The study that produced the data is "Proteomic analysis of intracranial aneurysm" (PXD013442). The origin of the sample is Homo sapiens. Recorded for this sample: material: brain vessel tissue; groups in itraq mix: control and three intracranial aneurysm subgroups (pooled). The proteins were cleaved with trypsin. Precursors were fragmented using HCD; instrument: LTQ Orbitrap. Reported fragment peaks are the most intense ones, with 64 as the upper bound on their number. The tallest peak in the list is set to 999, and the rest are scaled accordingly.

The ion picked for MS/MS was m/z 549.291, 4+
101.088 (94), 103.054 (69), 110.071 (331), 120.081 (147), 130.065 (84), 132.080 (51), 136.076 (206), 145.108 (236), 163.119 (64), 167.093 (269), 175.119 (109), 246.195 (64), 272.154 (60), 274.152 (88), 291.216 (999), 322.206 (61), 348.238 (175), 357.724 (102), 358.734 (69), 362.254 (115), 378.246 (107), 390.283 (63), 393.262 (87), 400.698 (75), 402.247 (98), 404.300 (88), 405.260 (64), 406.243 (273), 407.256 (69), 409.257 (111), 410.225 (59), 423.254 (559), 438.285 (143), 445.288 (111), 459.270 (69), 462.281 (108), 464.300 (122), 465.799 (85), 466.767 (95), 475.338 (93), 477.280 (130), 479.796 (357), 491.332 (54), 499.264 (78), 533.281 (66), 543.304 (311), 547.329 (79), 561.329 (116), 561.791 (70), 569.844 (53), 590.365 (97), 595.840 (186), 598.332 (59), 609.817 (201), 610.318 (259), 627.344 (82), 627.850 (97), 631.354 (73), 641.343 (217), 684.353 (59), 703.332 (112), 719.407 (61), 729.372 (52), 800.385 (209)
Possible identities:
1. (+144.10)-ELK(+144.10)GELYC(+57.02)LPC(+57.02)HDK(+144.10), probability 0.99
PTMs: an iTRAQ 4-plex tag on the N-terminus, an iTRAQ 4-plex tag on K3, carbamidomethylation on C8, carbamidomethylation on C11 and an iTRAQ 4-plex tag on K14 | Elemental formula: C88[13C]9H156N23[15N]3O27S2 | Share of listed intensity explained: 48% | Cleavages seen: 11 of 13 | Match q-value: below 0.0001
Assignments: {"y1": 291.216, "y2": 406.243, "y3": 543.304, "y3++": 272.154, "y4": 703.332, "y5": 800.385, "y5++": 400.698, "b1": 274.152, "b4++": 358.734, "b5++": 423.254, "b6++": 479.796, "b7++": 561.329, "b8++": 641.343, "int. K(+144.10)GE": 459.270, "imm. H": 110.071, "imm. Y": 136.076, "intact tag": 145.108}